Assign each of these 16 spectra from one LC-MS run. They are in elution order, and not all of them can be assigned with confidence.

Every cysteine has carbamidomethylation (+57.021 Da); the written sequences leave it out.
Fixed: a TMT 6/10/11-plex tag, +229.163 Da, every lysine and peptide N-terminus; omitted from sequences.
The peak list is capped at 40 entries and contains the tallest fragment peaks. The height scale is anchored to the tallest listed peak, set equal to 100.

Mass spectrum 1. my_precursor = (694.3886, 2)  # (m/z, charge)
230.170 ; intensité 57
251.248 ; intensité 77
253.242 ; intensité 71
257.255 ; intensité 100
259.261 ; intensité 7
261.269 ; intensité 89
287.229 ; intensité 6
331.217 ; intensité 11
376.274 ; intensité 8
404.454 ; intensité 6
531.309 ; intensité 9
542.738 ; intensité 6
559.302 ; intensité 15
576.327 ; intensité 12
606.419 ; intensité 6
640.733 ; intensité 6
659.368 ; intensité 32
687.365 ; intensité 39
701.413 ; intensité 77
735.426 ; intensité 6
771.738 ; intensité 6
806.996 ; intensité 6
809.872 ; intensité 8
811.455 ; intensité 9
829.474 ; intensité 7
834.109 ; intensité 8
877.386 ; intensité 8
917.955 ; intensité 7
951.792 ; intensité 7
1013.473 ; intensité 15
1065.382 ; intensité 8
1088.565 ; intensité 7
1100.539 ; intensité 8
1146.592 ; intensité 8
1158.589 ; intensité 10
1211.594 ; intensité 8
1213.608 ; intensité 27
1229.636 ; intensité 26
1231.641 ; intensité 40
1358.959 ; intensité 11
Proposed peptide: TNNQPNNK
Certainty: 0.90
Molecular formula: C52[13C]8H100N16[15N]2O19
Mass error: +0.4 ppm
Matched intensity: 29%
From protein: Splicing factor, proline- and glutamine-rich (MGAL_10B093700, A0A8B6G424)
Annotation:
376.274 → y1
701.413 → y4
829.474 → y5
331.217 → b1
559.302 → b3
687.365 → b4
531.309 → a3
659.368 → a4
230.170 → tag ion

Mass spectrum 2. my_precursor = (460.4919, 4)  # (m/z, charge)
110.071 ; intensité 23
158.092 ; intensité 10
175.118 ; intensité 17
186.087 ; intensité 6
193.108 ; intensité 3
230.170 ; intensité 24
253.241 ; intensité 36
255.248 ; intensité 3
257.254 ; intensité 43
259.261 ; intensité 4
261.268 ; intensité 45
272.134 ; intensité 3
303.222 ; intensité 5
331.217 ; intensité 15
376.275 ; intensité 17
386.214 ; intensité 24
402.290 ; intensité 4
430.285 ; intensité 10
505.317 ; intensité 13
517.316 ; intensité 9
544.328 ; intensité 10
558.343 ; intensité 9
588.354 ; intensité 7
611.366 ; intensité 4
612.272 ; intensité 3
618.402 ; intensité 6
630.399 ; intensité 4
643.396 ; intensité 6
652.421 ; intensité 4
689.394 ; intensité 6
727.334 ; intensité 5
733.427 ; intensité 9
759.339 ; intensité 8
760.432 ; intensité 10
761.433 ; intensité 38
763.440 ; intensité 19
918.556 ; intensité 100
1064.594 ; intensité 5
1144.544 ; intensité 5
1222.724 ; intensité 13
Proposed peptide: TVQHFNRPEDPNR
Certainty: 0.99
Molecular formula: C76[13C]4H124N25[15N]O24
Mass error: -0.1 ppm
Matched intensity: 27%
From protein: Uncharacterized protein (MGAL_10B091031, A0A8B6BW23)
Annotation:
175.118 → y1
386.214 → y3
727.334 → y6
1144.544 → y9
331.217 → b1
430.285 → b2
558.343 → b3
158.092 → y1-NH3
272.134 → y2-NH3
612.272 → y5-H2O
303.222 → a1
402.290 → a2
110.071 → imm. H
230.170 → tag ion

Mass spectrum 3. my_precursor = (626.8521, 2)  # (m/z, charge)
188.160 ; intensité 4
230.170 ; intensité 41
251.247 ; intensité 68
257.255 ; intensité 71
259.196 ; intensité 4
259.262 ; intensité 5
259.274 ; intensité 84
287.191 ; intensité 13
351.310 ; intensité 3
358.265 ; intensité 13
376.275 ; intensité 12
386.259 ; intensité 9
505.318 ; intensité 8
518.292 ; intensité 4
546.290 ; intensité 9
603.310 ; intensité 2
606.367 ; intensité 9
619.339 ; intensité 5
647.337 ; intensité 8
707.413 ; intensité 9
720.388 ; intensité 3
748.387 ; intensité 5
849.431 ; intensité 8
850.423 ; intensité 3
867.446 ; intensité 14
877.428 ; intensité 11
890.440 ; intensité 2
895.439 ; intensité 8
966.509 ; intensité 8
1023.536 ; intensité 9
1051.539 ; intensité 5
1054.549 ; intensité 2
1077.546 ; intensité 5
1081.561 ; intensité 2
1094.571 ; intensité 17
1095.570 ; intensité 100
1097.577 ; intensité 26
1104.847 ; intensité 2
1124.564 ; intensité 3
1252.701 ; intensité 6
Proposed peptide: GVCTTEK
Certainty: 0.99
Molecular formula: C47[13C]8H95N11[15N]2O17S
Mass error: -0.2 ppm
Matched intensity: 32%
From protein: Golgi phosphoprotein 3 (MGAL_10B050106, A0A8B6F603)
Annotation:
376.275 → y1
505.318 → y2
606.367 → y3
707.413 → y4
867.446 → y5
966.509 → y6
287.191 → b1
386.259 → b2
546.290 → b3
647.337 → b4
748.387 → b5
877.428 → b6
849.431 → y5-H2O
850.423 → y5-NH3
259.196 → a1
358.265 → a2
518.292 → a3
619.339 → a4
720.388 → a5
1252.701 → precursor
230.170 → tag ion

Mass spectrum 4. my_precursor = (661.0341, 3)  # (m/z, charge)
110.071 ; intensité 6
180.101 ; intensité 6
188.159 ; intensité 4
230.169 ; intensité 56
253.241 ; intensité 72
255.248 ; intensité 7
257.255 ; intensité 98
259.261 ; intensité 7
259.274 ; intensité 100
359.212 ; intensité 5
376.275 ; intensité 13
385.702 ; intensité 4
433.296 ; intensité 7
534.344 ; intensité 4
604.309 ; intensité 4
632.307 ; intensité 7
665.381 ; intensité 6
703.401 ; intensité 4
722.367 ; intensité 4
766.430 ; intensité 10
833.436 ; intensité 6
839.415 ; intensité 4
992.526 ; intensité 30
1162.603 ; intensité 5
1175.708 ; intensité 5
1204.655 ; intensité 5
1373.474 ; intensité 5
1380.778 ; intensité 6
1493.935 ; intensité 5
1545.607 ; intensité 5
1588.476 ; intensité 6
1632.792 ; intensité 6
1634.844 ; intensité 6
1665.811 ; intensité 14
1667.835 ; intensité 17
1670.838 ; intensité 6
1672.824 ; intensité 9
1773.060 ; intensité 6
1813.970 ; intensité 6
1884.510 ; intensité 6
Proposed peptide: ESGEKPETMTGK
Certainty: 0.90
Molecular formula: C76[13C]12H148N17[15N]3O28S
Mass error: -0.1 ppm
Matched intensity: 25%
From protein: Minor histocompatibility antigen H13 (MGAL_10B020169, A0A8B6BPQ2)
Annotation:
376.275 → y1
433.296 → y2
534.344 → y3
665.381 → y4
766.430 → y5
992.526 → y7
359.212 → b1
632.307 → b4
604.309 → a4
230.169 → tag ion

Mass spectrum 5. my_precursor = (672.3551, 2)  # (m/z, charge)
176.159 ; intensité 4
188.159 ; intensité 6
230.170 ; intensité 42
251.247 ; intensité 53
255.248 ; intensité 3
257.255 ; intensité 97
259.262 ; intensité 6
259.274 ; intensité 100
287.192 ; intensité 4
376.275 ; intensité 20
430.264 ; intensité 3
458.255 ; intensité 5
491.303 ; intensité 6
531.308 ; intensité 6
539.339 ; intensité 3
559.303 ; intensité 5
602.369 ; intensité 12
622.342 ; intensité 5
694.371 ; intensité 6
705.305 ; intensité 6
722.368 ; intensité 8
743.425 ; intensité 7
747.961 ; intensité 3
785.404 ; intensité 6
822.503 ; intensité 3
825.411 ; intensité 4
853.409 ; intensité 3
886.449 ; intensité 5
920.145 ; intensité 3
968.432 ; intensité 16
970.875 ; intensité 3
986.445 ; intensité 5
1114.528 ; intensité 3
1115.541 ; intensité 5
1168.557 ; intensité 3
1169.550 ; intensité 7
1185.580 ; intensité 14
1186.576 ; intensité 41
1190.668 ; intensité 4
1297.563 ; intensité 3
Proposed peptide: GGNTYMDK
Certainty: 0.99
Molecular formula: C52[13C]8H96N12[15N]2O18S
Mass error: -0.0 ppm
Matched intensity: 27%
From protein: VWFA domain-containing protein (MGAL_10B003084, A0A8B6ELM7)
Annotation:
376.275 → y1
491.303 → y2
622.342 → y3
785.404 → y4
886.449 → y5
287.192 → b1
458.255 → b3
559.303 → b4
722.368 → b5
853.409 → b6
968.432 → b7
430.264 → a3
531.308 → a4
694.371 → a5
825.411 → a6
230.170 → tag ion

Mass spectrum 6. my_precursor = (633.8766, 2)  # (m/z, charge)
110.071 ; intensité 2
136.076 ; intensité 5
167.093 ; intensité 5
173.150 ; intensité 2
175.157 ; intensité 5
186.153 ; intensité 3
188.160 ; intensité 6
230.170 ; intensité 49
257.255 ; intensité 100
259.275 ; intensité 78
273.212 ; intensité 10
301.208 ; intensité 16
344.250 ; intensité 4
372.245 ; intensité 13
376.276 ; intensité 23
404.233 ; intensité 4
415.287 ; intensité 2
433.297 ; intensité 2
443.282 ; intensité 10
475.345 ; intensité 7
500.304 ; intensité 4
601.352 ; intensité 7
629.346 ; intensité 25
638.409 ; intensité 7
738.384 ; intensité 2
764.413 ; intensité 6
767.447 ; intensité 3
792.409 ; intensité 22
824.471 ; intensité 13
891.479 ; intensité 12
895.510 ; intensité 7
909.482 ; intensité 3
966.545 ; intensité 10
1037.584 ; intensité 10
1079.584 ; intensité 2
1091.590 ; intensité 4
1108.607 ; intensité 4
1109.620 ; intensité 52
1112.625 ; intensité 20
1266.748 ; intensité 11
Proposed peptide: AAAGEYVK
Certainty: 0.99
Molecular formula: C52[13C]8H97N11[15N]2O16
Mass error: +0.1 ppm
Matched intensity: 47%
From protein: Mitochondria-eating protein C-terminal domain-containing protein (MGAL_10B048980, A0A8B6BW48)
Annotation:
376.276 → y1
475.345 → y2
638.409 → y3
767.447 → y4
824.471 → y5
895.510 → y6
966.545 → y7
301.208 → b1
372.245 → b2
443.282 → b3
500.304 → b4
629.346 → b5
792.409 → b6
891.479 → b7
273.212 → a1
344.250 → a2
415.287 → a3
601.352 → a5
764.413 → a6
1266.748 → precursor
136.076 → imm. Y
230.170 → tag ion

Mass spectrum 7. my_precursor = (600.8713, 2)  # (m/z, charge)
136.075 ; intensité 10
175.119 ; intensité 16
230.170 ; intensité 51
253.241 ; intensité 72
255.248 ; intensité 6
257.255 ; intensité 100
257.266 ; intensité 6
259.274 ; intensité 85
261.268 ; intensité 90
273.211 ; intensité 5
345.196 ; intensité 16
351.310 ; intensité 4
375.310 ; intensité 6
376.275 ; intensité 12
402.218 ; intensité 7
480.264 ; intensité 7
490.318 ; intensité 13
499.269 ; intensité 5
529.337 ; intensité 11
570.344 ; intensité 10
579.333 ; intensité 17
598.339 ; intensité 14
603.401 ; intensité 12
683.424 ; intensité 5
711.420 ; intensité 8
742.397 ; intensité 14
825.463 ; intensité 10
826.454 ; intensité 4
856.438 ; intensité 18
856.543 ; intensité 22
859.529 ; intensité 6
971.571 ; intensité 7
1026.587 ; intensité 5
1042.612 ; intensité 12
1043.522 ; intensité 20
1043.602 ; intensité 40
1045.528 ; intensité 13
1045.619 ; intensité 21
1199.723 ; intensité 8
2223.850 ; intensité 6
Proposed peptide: DGPVLNK
Certainty: 0.90
Molecular formula: C48[13C]8H95N11[15N]2O15
Mass error: +0.1 ppm
Matched intensity: 23%
Annotation:
376.275 → y1
490.318 → y2
603.401 → y3
856.543 → y6
345.196 → b1
402.218 → b2
499.269 → b3
598.339 → b4
711.420 → b5
825.463 → b6
570.344 → a4
683.424 → a5
230.170 → tag ion

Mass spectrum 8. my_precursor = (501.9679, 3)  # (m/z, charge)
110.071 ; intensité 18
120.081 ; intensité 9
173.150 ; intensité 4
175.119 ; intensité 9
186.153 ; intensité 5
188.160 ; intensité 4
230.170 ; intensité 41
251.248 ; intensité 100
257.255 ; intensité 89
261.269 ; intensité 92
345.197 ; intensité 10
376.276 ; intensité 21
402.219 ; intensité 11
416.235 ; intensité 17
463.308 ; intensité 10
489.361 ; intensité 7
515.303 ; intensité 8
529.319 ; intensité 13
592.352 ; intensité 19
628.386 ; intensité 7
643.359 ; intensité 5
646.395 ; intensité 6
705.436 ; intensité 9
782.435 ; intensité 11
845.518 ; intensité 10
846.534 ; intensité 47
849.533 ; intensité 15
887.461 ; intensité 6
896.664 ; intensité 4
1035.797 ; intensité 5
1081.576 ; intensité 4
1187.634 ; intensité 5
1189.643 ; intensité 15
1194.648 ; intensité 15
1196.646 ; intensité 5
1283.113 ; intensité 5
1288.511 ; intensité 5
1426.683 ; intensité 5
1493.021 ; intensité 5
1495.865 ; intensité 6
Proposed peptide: DALNRLESK
Certainty: 0.99
Molecular formula: C59[13C]8H116N16[15N]2O20
Mass error: -0.2 ppm
Matched intensity: 23%
Annotation:
376.276 → y1
463.308 → y2
592.352 → y3
705.436 → y4
345.197 → b1
416.235 → b2
529.319 → b3
643.359 → b4
782.435 → b5-NH3
230.170 → tag ion

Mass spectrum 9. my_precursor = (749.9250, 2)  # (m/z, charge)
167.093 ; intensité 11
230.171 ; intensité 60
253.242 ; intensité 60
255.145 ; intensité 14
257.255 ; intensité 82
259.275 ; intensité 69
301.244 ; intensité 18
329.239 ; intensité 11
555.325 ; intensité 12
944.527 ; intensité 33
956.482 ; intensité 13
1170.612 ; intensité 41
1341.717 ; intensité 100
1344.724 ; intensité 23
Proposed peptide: VTLGETNPVSPR
Certainty: 0.90
Molecular formula: C62[13C]4H112N17[15N]O21
Mass error: +0.0 ppm
Matched intensity: 37%
From protein: Metabotropic glutamate receptor 2/3 (MGAL_10B023815, A0A8B6FUF6)
Annotation:
555.325 → y5
956.482 → y9
1170.612 → y11
329.239 → b1
944.527 → b7
255.145 → y2-NH3
301.244 → a1
230.171 → tag ion

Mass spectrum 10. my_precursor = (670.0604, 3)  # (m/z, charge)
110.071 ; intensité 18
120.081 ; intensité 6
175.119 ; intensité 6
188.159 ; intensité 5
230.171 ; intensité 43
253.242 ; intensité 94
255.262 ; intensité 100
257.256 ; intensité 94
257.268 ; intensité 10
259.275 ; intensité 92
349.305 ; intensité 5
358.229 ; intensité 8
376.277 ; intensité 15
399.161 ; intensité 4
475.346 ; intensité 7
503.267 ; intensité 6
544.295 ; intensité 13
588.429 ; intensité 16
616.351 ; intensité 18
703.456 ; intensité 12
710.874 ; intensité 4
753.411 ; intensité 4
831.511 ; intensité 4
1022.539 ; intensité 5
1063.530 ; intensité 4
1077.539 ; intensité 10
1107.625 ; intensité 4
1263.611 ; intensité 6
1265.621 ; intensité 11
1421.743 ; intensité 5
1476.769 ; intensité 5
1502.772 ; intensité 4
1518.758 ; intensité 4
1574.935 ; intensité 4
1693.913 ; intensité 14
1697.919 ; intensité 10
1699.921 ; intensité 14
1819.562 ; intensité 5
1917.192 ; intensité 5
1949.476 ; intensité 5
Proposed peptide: QADKEFQDLVK
Certainty: 0.90
Molecular formula: C82[13C]12H153N18[15N]3O26
Mass error: -0.8 ppm
Matched intensity: 19%
Annotation:
376.277 → y1
475.346 → y2
588.429 → y3
703.456 → y4
831.511 → y5
1107.625 → y7
358.229 → b1
544.295 → b3
710.874 → b8(2+)
120.081 → imm. F
230.171 → tag ion

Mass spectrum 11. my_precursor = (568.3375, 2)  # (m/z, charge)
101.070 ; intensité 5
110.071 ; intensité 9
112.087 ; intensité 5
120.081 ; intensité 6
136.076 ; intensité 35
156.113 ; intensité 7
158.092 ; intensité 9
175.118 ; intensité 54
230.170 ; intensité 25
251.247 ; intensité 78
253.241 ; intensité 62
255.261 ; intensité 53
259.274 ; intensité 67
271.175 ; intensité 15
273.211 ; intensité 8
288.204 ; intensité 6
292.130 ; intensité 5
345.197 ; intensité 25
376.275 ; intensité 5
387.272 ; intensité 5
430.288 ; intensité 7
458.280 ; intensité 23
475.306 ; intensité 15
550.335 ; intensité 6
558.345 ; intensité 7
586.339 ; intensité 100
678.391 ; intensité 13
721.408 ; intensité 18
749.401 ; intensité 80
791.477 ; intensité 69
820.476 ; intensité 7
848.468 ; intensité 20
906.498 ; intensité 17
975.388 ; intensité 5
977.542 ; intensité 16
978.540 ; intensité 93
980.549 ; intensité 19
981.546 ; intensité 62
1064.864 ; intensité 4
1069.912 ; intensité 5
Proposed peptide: DLQYVLR
Certainty: 0.99
Molecular formula: C49[13C]4H87N12[15N]O14
Mass error: +0.4 ppm
Matched intensity: 50%
From protein: Sperm-associated antigen 17 (MGAL_10B059837, A0A8B6EU46)
Annotation:
175.118 → y1
288.204 → y2
387.272 → y3
550.335 → y4
678.391 → y5
791.477 → y6
345.197 → b1
458.280 → b2
586.339 → b3
749.401 → b4
848.468 → b5
158.092 → y1-NH3
271.175 → y2-NH3
430.288 → a2
558.345 → a3
721.408 → a4
820.476 → a5
292.130 → int(QY)
101.070 → imm. Q
112.087 → imm. R-NH3
136.076 → imm. Y
230.170 → tag ion

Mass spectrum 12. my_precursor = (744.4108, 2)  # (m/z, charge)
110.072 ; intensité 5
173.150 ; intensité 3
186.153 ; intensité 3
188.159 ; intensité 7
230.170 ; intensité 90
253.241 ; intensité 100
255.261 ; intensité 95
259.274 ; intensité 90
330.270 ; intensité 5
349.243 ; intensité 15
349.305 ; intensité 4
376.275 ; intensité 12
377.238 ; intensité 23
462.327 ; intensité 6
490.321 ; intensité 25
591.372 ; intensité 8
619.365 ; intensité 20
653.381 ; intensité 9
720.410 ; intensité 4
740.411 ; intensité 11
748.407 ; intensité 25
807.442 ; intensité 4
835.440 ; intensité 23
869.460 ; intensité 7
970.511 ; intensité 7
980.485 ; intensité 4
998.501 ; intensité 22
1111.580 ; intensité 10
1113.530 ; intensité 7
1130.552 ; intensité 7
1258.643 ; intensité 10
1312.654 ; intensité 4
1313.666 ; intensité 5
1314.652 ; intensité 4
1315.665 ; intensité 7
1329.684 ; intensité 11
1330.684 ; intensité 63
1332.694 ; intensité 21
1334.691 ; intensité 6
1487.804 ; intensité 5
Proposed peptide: FLEESYNK
Certainty: 0.99
Molecular formula: C63[13C]8H108N12[15N]2O20
Mass error: -0.2 ppm
Matched intensity: 42%
From protein: Sperm microtubule inner protein 1 C-terminal domain-containing protein (MGAL_10B024071, A0A8B6G6D6)
Annotation:
376.275 → y1
653.381 → y3
740.411 → y4
869.460 → y5
1111.580 → y7
377.238 → b1
490.321 → b2
619.365 → b3
748.407 → b4
835.440 → b5
998.501 → b6
980.485 → b6-H2O
349.243 → a1
462.327 → a2
591.372 → a3
720.410 → a4
807.442 → a5
970.511 → a6
1487.804 → precursor
230.170 → tag ion

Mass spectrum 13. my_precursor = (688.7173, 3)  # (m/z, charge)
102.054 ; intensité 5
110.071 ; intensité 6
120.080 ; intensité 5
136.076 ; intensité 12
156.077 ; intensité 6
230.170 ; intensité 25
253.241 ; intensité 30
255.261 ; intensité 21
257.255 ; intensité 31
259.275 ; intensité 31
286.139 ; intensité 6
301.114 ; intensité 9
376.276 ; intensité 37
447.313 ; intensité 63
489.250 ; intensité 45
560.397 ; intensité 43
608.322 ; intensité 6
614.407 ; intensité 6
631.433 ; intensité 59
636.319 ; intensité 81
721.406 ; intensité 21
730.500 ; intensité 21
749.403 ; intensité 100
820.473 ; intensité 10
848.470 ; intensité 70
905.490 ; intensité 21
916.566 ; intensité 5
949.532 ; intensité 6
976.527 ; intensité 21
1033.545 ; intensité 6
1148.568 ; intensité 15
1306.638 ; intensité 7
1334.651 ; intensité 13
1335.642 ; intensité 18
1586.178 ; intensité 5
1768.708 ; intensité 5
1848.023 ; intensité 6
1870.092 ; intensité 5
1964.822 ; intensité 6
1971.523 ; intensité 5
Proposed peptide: SGDFLVGAGDGEVALAK
Certainty: 0.99
Molecular formula: C86[13C]8H152N20[15N]2O29
Mass error: -0.2 ppm
Matched intensity: 80%
Annotation:
376.276 → y1
447.313 → y2
560.397 → y3
631.433 → y4
730.500 → y5
916.566 → y7
489.250 → b3
636.319 → b4
749.403 → b5
848.470 → b6
905.490 → b7
976.527 → b8
1033.545 → b9
1148.568 → b10
1334.651 → b12
614.407 → y4-NH3
608.322 → a4
721.406 → a5
820.473 → a6
1306.638 → a12
286.139 → int(GEV)
301.114 → int(GAGD)
102.054 → imm. E
120.080 → imm. F
230.170 → tag ion
1335.642 → b12 13C

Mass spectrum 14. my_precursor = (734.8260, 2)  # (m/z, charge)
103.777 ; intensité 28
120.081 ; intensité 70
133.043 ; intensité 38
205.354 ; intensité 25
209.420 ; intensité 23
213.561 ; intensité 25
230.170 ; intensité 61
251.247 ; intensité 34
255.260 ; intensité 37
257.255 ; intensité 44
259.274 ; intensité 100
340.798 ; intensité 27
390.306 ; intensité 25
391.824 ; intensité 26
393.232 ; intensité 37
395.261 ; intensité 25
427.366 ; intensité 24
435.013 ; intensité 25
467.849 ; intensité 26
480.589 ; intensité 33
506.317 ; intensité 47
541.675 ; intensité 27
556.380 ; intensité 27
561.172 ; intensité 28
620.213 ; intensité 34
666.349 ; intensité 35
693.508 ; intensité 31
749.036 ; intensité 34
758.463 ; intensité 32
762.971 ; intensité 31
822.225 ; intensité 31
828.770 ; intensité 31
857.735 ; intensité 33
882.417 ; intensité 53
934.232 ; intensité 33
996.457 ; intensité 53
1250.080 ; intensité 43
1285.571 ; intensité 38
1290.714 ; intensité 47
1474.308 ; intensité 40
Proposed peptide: YICESNFCF
Certainty: 0.95
Molecular formula: C63[13C]4H94N13[15N]O19S2
Mass error: +0.6 ppm
Matched intensity: 27%
Annotation:
393.232 → b1
506.317 → b2
666.349 → b3
882.417 → b5
996.457 → b6
120.081 → imm. F
133.043 → imm. C(cam)
230.170 → tag ion

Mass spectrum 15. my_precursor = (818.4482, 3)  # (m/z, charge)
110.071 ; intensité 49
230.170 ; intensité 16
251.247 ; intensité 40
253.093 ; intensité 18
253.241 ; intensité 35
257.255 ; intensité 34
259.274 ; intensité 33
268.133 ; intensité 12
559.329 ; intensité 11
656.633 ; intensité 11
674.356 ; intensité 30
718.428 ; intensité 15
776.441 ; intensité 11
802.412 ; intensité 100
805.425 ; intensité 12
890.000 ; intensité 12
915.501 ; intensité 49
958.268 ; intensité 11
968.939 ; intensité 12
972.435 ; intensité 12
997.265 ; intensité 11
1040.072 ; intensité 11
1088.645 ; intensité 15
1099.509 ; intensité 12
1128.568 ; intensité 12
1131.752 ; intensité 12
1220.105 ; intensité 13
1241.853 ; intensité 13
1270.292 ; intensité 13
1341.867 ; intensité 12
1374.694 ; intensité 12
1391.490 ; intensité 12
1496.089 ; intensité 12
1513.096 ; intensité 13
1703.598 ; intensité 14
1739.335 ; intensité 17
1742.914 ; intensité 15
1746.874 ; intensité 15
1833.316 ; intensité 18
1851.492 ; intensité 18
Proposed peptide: VTEDQLHDILNEVDLNK
Certainty: 0.90
Molecular formula: C101[13C]8H179N25[15N]2O36
Mass error: +0.5 ppm
Matched intensity: 34%
From protein: Glycerol-3-phosphate dehydrogenase (MGAL_10B063927, A0A8B6FJG6)
Annotation:
718.428 → y4
559.329 → b3
674.356 → b4
802.412 → b5
915.501 → b6
110.071 → imm. H
230.170 → tag ion

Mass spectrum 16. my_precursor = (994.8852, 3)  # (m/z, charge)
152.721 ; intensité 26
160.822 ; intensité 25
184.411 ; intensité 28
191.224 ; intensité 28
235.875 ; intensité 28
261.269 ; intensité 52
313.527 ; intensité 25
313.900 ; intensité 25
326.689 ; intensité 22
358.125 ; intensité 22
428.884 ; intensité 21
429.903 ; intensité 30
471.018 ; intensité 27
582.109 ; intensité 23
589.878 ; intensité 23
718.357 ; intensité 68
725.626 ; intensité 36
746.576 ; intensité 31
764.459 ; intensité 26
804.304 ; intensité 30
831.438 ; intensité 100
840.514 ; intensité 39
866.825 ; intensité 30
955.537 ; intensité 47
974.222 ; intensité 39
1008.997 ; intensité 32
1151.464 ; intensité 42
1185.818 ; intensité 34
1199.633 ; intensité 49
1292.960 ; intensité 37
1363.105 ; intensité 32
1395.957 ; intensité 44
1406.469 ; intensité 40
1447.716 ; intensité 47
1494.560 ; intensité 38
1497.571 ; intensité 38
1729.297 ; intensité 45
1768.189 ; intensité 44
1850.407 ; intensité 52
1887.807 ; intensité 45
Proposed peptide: DTGTNILSSVDDIQLLLDDHIVK
Certainty: 0.60
Annotation:
840.514 → y5
955.537 → y6
718.357 → b5
831.438 → b6
1447.716 → b12
1199.633 → b10-H2O

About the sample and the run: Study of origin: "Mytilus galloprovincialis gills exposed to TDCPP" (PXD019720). The sample is from Mytilus galloprovincialis. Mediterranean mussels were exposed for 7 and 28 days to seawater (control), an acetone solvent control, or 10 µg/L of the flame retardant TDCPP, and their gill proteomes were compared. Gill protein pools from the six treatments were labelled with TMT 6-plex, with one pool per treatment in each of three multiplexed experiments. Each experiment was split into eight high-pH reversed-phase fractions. Experimental condition: run type: fraction series; material: gills; mixed conditions: control, solvent control (acetone) and TDCPP 10 µg/L at 7 and 28 days; extract: high pH reversed-phase peptide fraction; fraction: fraction 4. The digest was prepared with trypsin. Instrument of acquisition: LTQ Orbitrap Elite.